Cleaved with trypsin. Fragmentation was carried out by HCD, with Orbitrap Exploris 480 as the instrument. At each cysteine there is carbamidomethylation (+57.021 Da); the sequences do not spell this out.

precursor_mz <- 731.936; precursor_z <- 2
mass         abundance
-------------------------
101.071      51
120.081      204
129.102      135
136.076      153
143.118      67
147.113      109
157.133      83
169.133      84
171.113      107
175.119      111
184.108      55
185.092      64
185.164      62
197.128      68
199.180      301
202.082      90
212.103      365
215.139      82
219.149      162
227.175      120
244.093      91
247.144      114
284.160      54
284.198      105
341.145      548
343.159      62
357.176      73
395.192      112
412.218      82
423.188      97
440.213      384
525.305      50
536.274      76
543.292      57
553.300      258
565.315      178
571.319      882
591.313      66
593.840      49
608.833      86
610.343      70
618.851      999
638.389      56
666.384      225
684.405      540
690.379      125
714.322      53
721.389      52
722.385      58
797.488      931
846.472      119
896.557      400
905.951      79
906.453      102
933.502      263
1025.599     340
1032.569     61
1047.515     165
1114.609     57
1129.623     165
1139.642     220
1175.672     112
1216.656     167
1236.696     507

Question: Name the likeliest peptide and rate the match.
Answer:
1. IIPNEVLLPEVAR (99%)

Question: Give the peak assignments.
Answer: 175.12 [y1]; 571.32 [y5]; 684.41 [y6]; 797.49 [y7]; 896.56 [y8]; 1025.60 [y9]; 1139.64 [y10]; 1236.70 [y11]; 618.85 [y11^2+]; 227.18 [b2]; 666.38 [b6]; 610.34 [y11-NH3^2+]; 199.18 [a2]; 638.39 [a6]; 143.12 [internal-VA-CO]; 171.11 [internal-VA]; 184.11 [internal-PN-CO]; 212.10 [internal-PN]; 244.09 [internal-NE]; 341.15 [internal-PNE]; 343.16 [internal-NEV]; 440.21 [internal-PNEV]; 553.30 [internal-PNEVL]
Likely co-fragmented peptide: FVSPVSGVVTSVER, charge 2, m/z 731.90; its peaks: 247.14 [b2]; 591.31 [y5]; 690.38 [y6]; 846.47 [y8]; 933.50 [y9]; 1032.57 [y10]; 1129.62 [y11]; 1216.66 [y12]